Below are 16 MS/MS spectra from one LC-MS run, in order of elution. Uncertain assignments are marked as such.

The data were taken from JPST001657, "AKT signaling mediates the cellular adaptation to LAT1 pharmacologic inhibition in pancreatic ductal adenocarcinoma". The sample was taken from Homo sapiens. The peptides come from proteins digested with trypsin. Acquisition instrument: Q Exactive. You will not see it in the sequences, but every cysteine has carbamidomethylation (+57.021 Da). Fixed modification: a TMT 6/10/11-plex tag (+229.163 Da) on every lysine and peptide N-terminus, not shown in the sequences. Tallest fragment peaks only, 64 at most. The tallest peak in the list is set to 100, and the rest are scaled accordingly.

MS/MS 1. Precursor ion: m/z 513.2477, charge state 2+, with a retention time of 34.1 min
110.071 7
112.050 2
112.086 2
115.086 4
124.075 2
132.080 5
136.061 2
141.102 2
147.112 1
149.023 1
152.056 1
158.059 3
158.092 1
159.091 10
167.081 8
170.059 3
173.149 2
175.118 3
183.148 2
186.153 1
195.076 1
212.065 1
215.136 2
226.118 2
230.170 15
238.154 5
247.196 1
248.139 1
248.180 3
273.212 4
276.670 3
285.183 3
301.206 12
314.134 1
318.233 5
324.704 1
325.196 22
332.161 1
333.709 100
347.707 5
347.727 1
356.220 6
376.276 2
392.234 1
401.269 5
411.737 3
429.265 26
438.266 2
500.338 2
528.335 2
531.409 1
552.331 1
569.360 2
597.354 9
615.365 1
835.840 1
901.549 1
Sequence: AQVS[Phospho]PQS
P(correct): 95%
Other contenders: n/a
Monoisotopic mass: 1024.4793 Da
Observed mass: 1024.481 Da
Identified fragments: 301.21 is b1 +A | 429.27 is b2 +Q | 528.34 is b3 +V | 314.13 is y3-NH3 | 597.35 is b4-H3PO4 | 273.21 is a1 | 401.27 is a2 | 500.34 is a3 | 230.17 is cleaved tag

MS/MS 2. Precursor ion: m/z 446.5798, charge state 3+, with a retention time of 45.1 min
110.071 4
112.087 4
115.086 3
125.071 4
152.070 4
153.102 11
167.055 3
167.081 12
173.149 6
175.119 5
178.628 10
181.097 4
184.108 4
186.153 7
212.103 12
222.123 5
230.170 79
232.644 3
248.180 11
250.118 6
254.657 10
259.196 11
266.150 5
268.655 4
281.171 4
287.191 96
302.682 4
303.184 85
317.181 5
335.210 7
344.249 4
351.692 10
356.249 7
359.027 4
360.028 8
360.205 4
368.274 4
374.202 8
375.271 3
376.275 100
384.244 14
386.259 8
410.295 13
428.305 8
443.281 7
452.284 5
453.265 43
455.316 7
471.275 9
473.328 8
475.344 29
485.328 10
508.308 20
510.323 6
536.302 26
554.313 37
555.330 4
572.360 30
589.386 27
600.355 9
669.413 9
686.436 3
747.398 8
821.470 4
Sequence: GPST[Phospho]PNVK
P(correct): 90%
Other contenders: GPS[Phospho]TPNVK [10%]
These differ only in where the modification sits.
Monoisotopic mass: 1336.7158 Da
Observed mass: 1336.718 Da
Identified fragments, taking the likeliest candidate: 376.28 is y1 +K | 475.34 is y2 +V | 589.39 is y3 +N | 686.44 is y4 +P | 287.19 is b1 +G | 384.24 is b2 +P | 471.28 is b3 +S | 572.36 is y3-NH3 | 669.41 is y4-NH3 | 335.21 is y4-NH3++ | 453.27 is b3-H2O | 554.31 is b4-H3PO4 | 259.20 is a1 | 356.25 is a2 | 443.28 is a3 | 184.11 is internal PN-CO | 212.10 is internal PN | 230.17 is cleaved tag

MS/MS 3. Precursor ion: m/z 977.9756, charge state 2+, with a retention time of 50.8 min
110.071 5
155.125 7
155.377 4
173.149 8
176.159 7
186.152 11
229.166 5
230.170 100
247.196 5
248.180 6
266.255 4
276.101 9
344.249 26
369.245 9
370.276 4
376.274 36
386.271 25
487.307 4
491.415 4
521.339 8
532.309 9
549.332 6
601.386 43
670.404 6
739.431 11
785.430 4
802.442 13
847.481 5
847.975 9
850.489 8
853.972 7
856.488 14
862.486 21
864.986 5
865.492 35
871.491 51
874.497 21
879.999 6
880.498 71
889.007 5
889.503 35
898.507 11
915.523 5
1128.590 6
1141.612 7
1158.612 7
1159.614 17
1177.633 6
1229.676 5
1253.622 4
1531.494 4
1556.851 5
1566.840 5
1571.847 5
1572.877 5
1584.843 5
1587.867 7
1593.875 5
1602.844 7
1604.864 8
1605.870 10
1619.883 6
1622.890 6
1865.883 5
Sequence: RYPSS[Phospho]ISSS[Phospho]PQK
P(correct): 35%
Other contenders: RYPS[Phospho]SISSS[Phospho]PQK [25%]; RYPSSISS[Phospho]S[Phospho]PQK [15%]; RYPSSIS[Phospho]SS[Phospho]PQK [10%]
These differ only in where the modification sits.
Observed mass: 1953.937 Da
Identified fragments, taking the likeliest candidate: 376.27 is y1 +K | 601.39 is y3 +PQ | 386.27 is b1 +R | 549.33 is b2 +Y | 487.31 is y2-NH3 | 670.40 is y4-H3PO4 | 532.31 is b2-NH3 | 802.44 is b5-H3PO4 | 915.52 is b6-H3PO4 | 521.34 is a2 | 230.17 is cleaved tag

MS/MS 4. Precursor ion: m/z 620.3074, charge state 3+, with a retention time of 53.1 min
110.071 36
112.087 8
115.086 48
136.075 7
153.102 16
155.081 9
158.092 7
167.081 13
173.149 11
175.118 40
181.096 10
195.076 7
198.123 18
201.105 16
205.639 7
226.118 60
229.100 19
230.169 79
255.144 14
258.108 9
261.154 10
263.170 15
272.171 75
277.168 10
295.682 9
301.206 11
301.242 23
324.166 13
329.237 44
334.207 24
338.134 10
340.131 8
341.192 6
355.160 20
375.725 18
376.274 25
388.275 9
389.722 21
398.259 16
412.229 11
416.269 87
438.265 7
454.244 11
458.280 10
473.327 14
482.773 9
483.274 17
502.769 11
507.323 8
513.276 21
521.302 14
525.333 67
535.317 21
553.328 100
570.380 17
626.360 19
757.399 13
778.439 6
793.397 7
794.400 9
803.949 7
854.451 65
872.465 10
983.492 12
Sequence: VSHPQEPMLTAS[Phospho]PR
P(correct): 98%
Other contenders: n/a
Monoisotopic mass: 1857.9011 Da
Observed mass: 1857.900 Da
Identified fragments: 175.12 is y1 +R | 272.17 is y2 +P | 329.24 is b1 +V | 416.27 is b2 +S | 553.33 is b3 +H | 277.17 is b3++ | 778.44 is b5 +PQ | 389.72 is b5++ | 454.24 is b6++ +E | 502.77 is b7++ +P | 158.09 is y1-NH3 | 255.14 is y2-NH3 | 341.19 is y3-H3PO4 | 412.23 is y4-H3PO4 | 513.28 is y5-H3PO4 | 626.36 is y6-H3PO4 | 757.40 is y7-H3PO4 | 854.45 is y8-H3PO4 | 983.49 is y9-H3PO4 | 398.26 is b2-H2O | 535.32 is b3-H2O | 301.24 is a1 | 388.28 is a2 | 525.33 is a3 | 198.12 is internal PQ-CO | 201.11 is internal PM-CO | 226.12 is internal PQ | 229.10 is internal PM | 258.11 is internal QE | 355.16 is internal PQE | 110.07 is H immonium | 112.09 is R-NH3 immonium | 230.17 is cleaved tag

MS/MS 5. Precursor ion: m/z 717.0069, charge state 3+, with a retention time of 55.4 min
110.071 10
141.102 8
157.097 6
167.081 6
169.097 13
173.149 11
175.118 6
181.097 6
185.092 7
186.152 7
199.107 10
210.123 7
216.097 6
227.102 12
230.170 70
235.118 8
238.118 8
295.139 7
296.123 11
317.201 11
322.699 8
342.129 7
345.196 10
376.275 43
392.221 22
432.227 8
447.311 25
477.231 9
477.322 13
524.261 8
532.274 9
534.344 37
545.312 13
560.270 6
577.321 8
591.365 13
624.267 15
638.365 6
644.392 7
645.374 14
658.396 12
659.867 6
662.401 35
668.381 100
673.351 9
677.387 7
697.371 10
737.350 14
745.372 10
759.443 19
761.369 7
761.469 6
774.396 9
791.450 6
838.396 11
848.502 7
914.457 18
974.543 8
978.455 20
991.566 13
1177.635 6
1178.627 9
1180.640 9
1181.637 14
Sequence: SMS[Phospho]LDM[Oxidation]GQPSQANTK
P(correct): 55%
Other contenders: SM[Oxidation]S[Phospho]LDMGQPSQANTK [40%]
These differ only in where the modification sits.
Observed mass: 2147.999 Da
Identified fragments, taking the likeliest candidate: 376.28 is y1 +K | 477.32 is y2 +T | 591.37 is y3 +N | 662.40 is y4 +A | 974.54 is y7 +PSQ | 317.20 is b1 +S | 644.39 is y4-H2O | 645.37 is y4-NH3 | 322.70 is y4-H2O++ | 745.37 is b5-H3PO4 | 230.17 is cleaved tag

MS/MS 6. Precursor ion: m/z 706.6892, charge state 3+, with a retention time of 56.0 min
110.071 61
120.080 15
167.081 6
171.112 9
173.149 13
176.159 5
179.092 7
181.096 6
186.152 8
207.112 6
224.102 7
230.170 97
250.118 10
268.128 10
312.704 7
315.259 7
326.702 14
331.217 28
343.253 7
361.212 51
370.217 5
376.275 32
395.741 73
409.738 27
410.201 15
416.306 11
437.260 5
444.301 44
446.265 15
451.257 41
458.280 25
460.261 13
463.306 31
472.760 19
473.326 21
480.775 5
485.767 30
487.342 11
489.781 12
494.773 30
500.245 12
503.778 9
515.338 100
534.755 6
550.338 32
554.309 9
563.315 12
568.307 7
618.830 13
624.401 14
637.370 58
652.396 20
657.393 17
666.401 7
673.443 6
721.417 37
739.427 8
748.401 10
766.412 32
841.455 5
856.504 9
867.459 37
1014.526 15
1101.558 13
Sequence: TIAHS[Phospho]PTSFTESSSK
P(correct): 99%
Other contenders: n/a
Monoisotopic mass: 2117.0448 Da
Observed mass: 2117.046 Da
Identified fragments: 376.28 is y1 +K | 463.31 is y2 +S | 550.34 is y3 +S | 637.37 is y4 +S | 766.41 is y5 +E | 867.46 is y6 +T | 1014.53 is y7 +F | 1101.56 is y8 +S | 331.22 is b1 +T | 444.30 is b2 +I | 515.34 is b3 +A | 652.40 is b4 +H | 326.70 is b4++ | 410.20 is b5++ +S[Phospho] | 748.40 is y5-H2O | 721.42 is b5-H3PO4 | 361.21 is b5-H3PO4++ | 409.74 is b6-H3PO4++ | 460.26 is b7-H3PO4++ | 500.25 is b7-H2O++ | 503.78 is b8-H3PO4++ | 416.31 is a2 | 487.34 is a3 | 624.40 is a4 | 110.07 is H immonium | 120.08 is F immonium | 230.17 is cleaved tag

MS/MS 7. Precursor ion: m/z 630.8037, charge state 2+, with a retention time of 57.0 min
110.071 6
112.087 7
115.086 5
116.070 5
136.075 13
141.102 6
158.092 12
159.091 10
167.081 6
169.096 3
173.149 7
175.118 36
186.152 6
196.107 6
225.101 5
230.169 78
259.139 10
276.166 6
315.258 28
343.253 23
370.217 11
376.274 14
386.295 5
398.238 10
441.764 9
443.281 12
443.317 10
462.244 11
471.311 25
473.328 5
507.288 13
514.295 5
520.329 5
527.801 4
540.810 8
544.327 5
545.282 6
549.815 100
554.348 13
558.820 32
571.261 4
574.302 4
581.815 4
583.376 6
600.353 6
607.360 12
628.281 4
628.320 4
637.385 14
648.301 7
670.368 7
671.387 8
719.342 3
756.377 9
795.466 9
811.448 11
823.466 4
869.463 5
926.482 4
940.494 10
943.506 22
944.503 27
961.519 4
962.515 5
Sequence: IQM[Oxidation]T[Phospho]WTR
P(correct): 99%
Other contenders: n/a
Monoisotopic mass: 1259.5936 Da
Observed mass: 1259.593 Da
Identified fragments: 175.12 is y1 +R | 276.17 is y2 +T | 462.24 is y3 +W | 343.25 is b1 +I | 471.31 is b2 +Q | 158.09 is y1-NH3 | 259.14 is y2-NH3 | 545.28 is y4-H3PO4 | 554.35 is b3-CH4SO | 315.26 is a1 | 443.32 is a2 | 581.82 is parent-H3PO4++ | 112.09 is R-NH3 immonium | 159.09 is W immonium | 230.17 is cleaved tag

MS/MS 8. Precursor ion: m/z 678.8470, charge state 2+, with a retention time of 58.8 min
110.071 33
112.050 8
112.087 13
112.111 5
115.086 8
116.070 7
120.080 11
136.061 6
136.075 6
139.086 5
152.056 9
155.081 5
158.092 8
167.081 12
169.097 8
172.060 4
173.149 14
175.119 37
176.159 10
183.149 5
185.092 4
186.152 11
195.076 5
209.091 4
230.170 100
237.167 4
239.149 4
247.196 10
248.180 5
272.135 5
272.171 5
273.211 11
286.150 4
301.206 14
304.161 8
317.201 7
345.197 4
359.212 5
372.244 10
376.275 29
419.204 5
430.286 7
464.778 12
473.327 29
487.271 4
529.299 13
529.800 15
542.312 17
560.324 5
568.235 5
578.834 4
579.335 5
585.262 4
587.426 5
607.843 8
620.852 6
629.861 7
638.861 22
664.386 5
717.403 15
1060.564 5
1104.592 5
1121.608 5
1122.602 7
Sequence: AATS[Phospho]PALFNR
P(correct): 80%
Other contenders: AAT[Phospho]SPALFNR [10%]
These differ only in where the modification sits.
Observed mass: 1355.679 Da
Identified fragments, taking the likeliest candidate: 175.12 is y1 +R | 717.40 is y6 | 301.21 is b1 +A | 372.24 is b2 +A | 158.09 is y1-NH3 | 272.14 is y2-NH3 | 419.20 is y3-NH3 | 542.31 is b4-H3PO4 | 273.21 is a1 | 629.86 is parent-H3PO4++ | 112.09 is R-NH3 immonium | 120.08 is F immonium | 230.17 is cleaved tag

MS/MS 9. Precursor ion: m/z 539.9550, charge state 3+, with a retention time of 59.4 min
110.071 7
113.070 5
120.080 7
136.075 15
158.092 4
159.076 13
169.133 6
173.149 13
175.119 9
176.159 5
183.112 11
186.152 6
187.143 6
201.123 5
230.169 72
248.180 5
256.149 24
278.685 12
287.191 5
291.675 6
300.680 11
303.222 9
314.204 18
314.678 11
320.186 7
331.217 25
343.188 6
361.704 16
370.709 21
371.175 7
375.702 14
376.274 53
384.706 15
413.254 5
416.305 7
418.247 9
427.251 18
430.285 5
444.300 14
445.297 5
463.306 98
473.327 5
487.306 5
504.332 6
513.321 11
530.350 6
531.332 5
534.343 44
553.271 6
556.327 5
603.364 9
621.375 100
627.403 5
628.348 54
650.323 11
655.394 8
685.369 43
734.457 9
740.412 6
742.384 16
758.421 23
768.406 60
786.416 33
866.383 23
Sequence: TIS[Phospho]DGTISASK
P(correct): 99%
Other contenders: n/a
Monoisotopic mass: 1616.8428 Da
Observed mass: 1616.843 Da
Identified fragments: 376.27 is y1 +K | 463.31 is y2 +S | 534.34 is y3 +A | 621.38 is y4 +S | 734.46 is y5 +I | 331.22 is b1 +T | 444.30 is b2 +I | 445.30 is y2-H2O | 603.36 is y4-H2O | 513.32 is b3-H3PO4 | 628.35 is b4-H3PO4 | 685.37 is b5-H3PO4 | 786.42 is b6-H3PO4 | 866.38 is b6-H2O | 303.22 is a1 | 416.31 is a2 | 159.08 is internal GT | 183.11 is internal IS-H2O | 201.12 is internal IS | 230.17 is cleaved tag

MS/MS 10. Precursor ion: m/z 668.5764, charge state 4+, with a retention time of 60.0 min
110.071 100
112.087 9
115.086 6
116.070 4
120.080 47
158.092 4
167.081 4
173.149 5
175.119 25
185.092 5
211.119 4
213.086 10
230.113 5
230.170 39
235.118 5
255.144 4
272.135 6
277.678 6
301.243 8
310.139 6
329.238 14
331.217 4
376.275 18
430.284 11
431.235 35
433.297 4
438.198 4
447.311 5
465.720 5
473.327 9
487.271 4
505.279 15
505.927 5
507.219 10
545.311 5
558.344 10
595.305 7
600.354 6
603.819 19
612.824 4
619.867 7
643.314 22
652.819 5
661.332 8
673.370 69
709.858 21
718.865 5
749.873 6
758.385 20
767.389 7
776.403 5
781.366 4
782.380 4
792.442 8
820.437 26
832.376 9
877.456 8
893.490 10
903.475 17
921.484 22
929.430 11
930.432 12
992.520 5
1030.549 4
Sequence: VTQDFTHPPDQS[Phospho]PLRPDAANR
P(correct): 99%
Other contenders: n/a
Monoisotopic mass: 2670.2754 Da
Observed mass: 2670.276 Da
Identified fragments: 175.12 is y1 +R | 431.24 is y4 +AAN | 643.31 is y6 +PD | 505.28 is y9++ +PLR | 329.24 is b1 +V | 430.28 is b2 +T | 558.34 is b3 +Q | 673.37 is b4 +D | 820.44 is b5 +F | 921.48 is b6 +T | 158.09 is y1-NH3 | 272.14 is y2-NH3 | 992.52 is y9-NH3 | 603.82 is y11-H3PO4++ | 661.33 is y12-H3PO4++ | 709.86 is y13-H3PO4++ | 758.39 is y14-H3PO4++ | 903.48 is b6-H2O | 301.24 is a1 | 792.44 is a5 | 893.49 is a6 | 185.09 is internal PD-CO | 213.09 is internal PD | 230.11 is internal TQ | 235.12 is internal HP | 310.14 is internal PPD | 438.20 is internal PPDQ | 110.07 is H immonium | 112.09 is R-NH3 immonium | 120.08 is F immonium | 230.17 is cleaved tag

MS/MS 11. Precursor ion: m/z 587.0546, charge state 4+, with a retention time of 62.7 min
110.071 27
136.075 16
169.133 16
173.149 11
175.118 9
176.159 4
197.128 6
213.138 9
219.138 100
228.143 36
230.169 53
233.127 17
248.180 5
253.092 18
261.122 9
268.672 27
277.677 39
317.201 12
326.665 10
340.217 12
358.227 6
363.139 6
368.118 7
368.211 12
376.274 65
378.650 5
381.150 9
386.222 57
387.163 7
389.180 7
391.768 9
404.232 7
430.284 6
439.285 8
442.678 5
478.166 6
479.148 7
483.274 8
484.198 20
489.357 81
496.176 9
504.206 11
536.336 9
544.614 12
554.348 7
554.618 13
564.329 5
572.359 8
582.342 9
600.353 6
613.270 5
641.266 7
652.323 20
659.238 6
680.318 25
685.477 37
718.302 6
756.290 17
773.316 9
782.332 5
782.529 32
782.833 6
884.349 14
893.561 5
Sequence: SS[Phospho]PVPYQDHDQPPVLK
P(correct): 95%
Other contenders: n/a
Monoisotopic mass: 2344.1870 Da
Observed mass: 2344.189 Da
Identified fragments: 376.27 is y1 +K | 489.36 is y2 +L | 685.48 is y4 +PV | 782.53 is y5 +P | 391.77 is y5++ | 317.20 is b1 +S | 484.20 is b2 +S[Phospho] | 680.32 is b4 +PV | 718.30 is b10++ | 782.33 is b11++ +Q | 893.56 is y6-NH3 | 386.22 is b2-H3PO4 | 483.27 is b3-H3PO4 | 582.34 is b4-H3PO4 | 652.32 is a4 | 368.12 is internal DHD | 381.15 is internal QDH | 389.18 is internal PYQ | 496.18 is internal QDHD | 504.21 is internal PYQD | 641.27 is internal PYQDH | 756.29 is internal PYQDHD | 110.07 is H immonium | 136.08 is Y immonium | 230.17 is cleaved tag | 782.83 is b11++ M+1

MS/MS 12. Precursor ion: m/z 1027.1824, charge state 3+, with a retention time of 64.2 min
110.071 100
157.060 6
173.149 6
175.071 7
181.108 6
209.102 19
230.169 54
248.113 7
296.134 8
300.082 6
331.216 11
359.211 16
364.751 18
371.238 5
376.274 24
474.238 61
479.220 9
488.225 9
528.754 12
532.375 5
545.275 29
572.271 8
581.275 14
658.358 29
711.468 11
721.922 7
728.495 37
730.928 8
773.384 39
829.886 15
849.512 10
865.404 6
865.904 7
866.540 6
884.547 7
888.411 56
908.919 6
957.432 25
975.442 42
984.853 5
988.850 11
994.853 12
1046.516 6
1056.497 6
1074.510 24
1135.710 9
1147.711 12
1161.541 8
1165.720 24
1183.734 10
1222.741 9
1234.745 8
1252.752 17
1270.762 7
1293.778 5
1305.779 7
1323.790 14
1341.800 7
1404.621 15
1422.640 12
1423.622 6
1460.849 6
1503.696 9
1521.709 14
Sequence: EDALDDSVSSSSVHASPLASS[Phospho]PVRK
P(correct): 90%
Other contenders: EDALDDSVSSSSVHASPLAS[Phospho]SPVRK [5%]
These differ only in where the modification sits.
Monoisotopic mass: 3078.5276 Da
Observed mass: 3078.525 Da
Identified fragments, taking the likeliest candidate: 376.27 is y1 +K | 532.38 is y2 +R | 728.50 is y4 +PV | 364.75 is y4++ | 359.21 is b1 +E | 474.24 is b2 +D | 545.28 is b3 +A | 658.36 is b4 +L | 773.38 is b5 +D | 888.41 is b6 +D | 975.44 is b7 +S | 1074.51 is b8 +V | 1161.54 is b9 +S | 1422.64 is b12 +SSS | 1521.71 is b13 +V | 829.89 is b14++ +H | 865.40 is b15++ +A | 908.92 is b16++ +S | 711.47 is y4-NH3 | 884.55 is y6-H3PO4 | 1165.72 is y9-H3PO4 | 1252.75 is y10-H3PO4 | 1323.79 is y11-H3PO4 | 1460.85 is y12-H3PO4 | 730.93 is y12-H3PO4++ | 1056.50 is b8-H2O | 1404.62 is b12-H2O | 1503.70 is b13-H2O | 331.22 is a1 | 1046.52 is a8 | 157.06 is internal SS-H2O | 175.07 is internal SS | 181.11 is internal HA-CO | 209.10 is internal HA | 296.13 is internal HAS | 110.07 is H immonium | 230.17 is cleaved tag | 865.90 is b15++ M+1

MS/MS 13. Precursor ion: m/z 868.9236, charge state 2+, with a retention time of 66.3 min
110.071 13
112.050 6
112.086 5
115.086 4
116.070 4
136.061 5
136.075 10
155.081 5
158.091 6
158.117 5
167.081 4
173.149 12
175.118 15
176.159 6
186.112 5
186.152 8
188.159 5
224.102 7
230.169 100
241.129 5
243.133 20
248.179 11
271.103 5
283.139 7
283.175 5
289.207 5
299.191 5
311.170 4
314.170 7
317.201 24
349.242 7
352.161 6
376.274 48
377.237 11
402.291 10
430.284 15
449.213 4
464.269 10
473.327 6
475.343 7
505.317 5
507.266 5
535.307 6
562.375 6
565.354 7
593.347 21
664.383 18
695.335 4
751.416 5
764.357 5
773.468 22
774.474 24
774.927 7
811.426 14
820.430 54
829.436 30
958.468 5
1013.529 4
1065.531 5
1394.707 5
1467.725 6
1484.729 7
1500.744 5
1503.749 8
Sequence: FSACS[Phospho]LQEEK
P(correct): 90%
Other contenders: n/a
Monoisotopic mass: 1735.8258 Da
Observed mass: 1735.833 Da
Identified fragments: 376.27 is y1 +K | 505.32 is y2 +E | 377.24 is b1 +F | 464.27 is b2 +S | 535.31 is b3 +A | 695.34 is b4 +C | 764.36 is b5-H3PO4 | 349.24 is a1 | 230.17 is cleaved tag

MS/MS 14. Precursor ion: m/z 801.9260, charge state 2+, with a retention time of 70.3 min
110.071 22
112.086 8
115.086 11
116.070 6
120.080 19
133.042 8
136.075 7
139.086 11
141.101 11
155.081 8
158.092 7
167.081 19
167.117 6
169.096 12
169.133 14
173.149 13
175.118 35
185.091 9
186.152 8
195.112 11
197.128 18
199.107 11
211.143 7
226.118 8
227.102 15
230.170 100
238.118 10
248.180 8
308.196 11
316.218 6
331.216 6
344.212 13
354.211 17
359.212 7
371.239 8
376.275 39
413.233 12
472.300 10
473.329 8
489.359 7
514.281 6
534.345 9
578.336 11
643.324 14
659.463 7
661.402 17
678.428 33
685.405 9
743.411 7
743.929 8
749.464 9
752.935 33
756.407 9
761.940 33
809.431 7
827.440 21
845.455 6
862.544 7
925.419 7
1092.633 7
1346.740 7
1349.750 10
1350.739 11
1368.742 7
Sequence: NS[Phospho]TELAPPLPVR
P(correct): 95%
Other contenders: n/a
Monoisotopic mass: 1601.8381 Da
Observed mass: 1601.837 Da
Identified fragments: 175.12 is y1 +R | 371.24 is y3 +PV | 678.43 is y6 +PPL | 749.46 is y7 +A | 862.54 is y8 +L | 1092.63 is y10 +TE | 344.21 is b1 +N | 925.42 is b6 | 158.09 is y1-NH3 | 354.21 is y3-NH3 | 661.40 is y6-NH3 | 413.23 is b2-H3PO4 | 514.28 is b3-H3PO4 | 643.32 is b4-H3PO4 | 756.41 is b5-H3PO4 | 827.44 is b6-H3PO4 | 316.22 is a1 | 752.94 is parent-H3PO4++ | 308.20 is internal PPL | 112.09 is R-NH3 immonium | 230.17 is cleaved tag

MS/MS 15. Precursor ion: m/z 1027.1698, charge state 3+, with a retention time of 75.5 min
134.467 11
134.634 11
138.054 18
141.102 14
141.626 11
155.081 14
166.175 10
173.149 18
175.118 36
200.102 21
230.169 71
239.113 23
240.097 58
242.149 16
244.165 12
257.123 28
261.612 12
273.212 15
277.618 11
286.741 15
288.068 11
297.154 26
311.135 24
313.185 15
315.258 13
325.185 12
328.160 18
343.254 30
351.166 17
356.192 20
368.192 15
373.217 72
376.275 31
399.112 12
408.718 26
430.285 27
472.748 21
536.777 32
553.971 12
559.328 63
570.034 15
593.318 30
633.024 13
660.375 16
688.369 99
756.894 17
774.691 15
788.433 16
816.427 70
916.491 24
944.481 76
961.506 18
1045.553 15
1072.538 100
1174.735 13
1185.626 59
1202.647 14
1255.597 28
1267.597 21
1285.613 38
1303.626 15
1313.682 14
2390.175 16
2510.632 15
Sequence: ISEEQQQLQQALAPAQASSNSST[Phospho]PTR
P(correct): 30%
Other contenders: ISEEQQQLQQALAPAQAS[Phospho]SNSSTPTR [25%]; ISEEQQQLQQALAPAQASS[Phospho]NSSTPTR [20%]; ISEEQQQLQQALAPAQASSNS[Phospho]STPTR [15%]
These differ only in where the modification sits.
Observed mass: 3078.488 Da
Identified fragments, taking the likeliest candidate: 175.12 is y1 +R | 373.22 is y3 +PT | 277.62 is y4++ +T[Phospho] | 343.25 is b1 +I | 430.29 is b2 +S | 559.33 is b3 +E | 688.37 is b4 +E | 816.43 is b5 +Q | 944.48 is b6 +Q | 1072.54 is b7 +Q | 1185.63 is b8 +L | 1313.68 is b9 +Q | 356.19 is y3-NH3 | 1285.61 is y13-H3PO4 | 315.26 is a1 | 660.38 is a4 | 788.43 is a5 | 916.49 is a6 | 200.10 is internal QA | 242.15 is internal QL | 257.12 is internal QQ | 297.15 is internal PAQ | 313.19 is internal QAL | 328.16 is internal QQA | 368.19 is internal APAQ | 230.17 is cleaved tag

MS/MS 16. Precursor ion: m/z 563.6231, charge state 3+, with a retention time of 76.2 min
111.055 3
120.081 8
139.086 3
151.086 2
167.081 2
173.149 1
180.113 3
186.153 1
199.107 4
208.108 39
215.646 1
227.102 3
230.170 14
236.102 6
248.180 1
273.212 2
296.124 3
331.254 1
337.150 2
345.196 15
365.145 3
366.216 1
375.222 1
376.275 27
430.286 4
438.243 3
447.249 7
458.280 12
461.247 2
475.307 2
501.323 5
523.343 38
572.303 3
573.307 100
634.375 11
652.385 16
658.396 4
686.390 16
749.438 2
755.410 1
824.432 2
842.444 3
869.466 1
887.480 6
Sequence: DIDISS[Phospho]PEFK
P(correct): 70%
Other contenders: DIDIS[Phospho]SPEFK [25%]
These differ only in where the modification sits.
Observed mass: 1687.847 Da
Identified fragments, taking the likeliest candidate: 376.28 is y1 +K | 523.34 is y2 +F | 652.39 is y3 +E | 749.44 is y4 +P | 375.22 is y4++ | 345.20 is b1 +D | 458.28 is b2 +I | 573.31 is b3 +D | 686.39 is b4 +I | 634.38 is y3-H2O | 366.22 is y4-H2O++ | 755.41 is b5-H2O | 842.44 is b6-H3PO4 | 430.29 is a2 | 658.40 is a4 | 199.11 is internal PE-CO | 227.10 is internal PE | 120.08 is F immonium | 230.17 is cleaved tag